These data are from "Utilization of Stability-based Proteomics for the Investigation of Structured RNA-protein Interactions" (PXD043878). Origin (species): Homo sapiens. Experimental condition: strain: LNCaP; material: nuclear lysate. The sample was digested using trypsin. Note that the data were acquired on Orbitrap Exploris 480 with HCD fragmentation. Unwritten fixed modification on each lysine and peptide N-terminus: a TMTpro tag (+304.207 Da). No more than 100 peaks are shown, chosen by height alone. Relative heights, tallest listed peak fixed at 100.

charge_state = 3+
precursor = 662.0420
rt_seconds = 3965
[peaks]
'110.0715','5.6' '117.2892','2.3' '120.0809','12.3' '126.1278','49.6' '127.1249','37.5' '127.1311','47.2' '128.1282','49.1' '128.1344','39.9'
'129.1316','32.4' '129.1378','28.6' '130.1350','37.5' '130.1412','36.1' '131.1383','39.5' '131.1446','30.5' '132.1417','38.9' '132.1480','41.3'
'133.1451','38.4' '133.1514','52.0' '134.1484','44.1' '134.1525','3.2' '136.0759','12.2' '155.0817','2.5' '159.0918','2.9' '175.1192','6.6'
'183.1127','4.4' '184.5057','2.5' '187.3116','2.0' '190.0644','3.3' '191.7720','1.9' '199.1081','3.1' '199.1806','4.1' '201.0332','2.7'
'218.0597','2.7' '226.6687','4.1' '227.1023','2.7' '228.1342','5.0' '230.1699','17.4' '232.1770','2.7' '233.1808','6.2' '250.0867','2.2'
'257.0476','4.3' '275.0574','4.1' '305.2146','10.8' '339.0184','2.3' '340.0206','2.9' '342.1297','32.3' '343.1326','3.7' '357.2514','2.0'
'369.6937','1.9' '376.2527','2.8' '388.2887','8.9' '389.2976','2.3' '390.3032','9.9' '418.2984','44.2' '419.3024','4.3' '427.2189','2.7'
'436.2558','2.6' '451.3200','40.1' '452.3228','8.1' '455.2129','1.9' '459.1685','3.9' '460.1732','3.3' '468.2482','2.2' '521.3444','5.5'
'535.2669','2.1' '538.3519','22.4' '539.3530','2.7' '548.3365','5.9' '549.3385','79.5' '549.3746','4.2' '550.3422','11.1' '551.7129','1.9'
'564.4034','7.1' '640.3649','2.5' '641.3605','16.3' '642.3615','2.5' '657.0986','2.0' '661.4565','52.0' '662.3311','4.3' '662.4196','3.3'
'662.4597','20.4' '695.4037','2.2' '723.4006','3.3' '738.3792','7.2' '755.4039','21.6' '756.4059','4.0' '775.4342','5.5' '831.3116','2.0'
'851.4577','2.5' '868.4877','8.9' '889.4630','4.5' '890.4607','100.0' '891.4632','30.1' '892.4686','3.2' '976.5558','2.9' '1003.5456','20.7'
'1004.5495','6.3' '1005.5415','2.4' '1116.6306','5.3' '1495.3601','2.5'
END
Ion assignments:
451.3200  y1 +K
538.3519  y2 +S
641.3605  y3 +C
755.4039  y4 +N
868.4877  y5 +I
418.2984  b1 +I
549.3385  b2 +M
775.4342  b4 +PE
890.4607  b5 +D
1003.5456  b6 +I
1116.6306  b7 +I
738.3792  y4-NH3
369.6937  y4-NH3^2
851.4577  y5-NH3
390.3032  a1
521.3444  a2
190.0644  int(NC-CO)
199.1081  int(PE-CO)
218.0597  int(NC)
227.1023  int(PE)
228.1342  int(IN)
342.1297  int(PED)
455.2129  int(PEDI)
305.2146  whole tag
126.1278  reporter
127.1249  reporter
127.1311  reporter
128.1282  reporter
128.1344  reporter
129.1316  reporter
129.1378  reporter
130.1350  reporter
130.1412  reporter
131.1383  reporter
131.1446  reporter
132.1417  reporter
132.1480  reporter
133.1451  reporter
133.1514  reporter
134.1484  reporter
134.1525  reporter
343.1326  int(PED) 13C
419.3024  b1 13C
452.3228  y1 13C
539.3530  y2 13C
550.3422  b2 13C
642.3615  y3 13C
756.4059  y4 13C
891.4632  b5 13C
892.4686  b5 13C2
1004.5495  b6 13C
Putative IDs: {"IMPEDIIINCSK": 0.99}
Molecular formula: C75[13C]14H152N16[15N]4O25S2; Intensity explained: 82%; Cleavages seen: 10 of 11; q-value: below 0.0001; Protein match: DNA topoisomerase 1 (TOP1, P11387); Location: 377-388; Precursor neutral mass: 1983.104 Da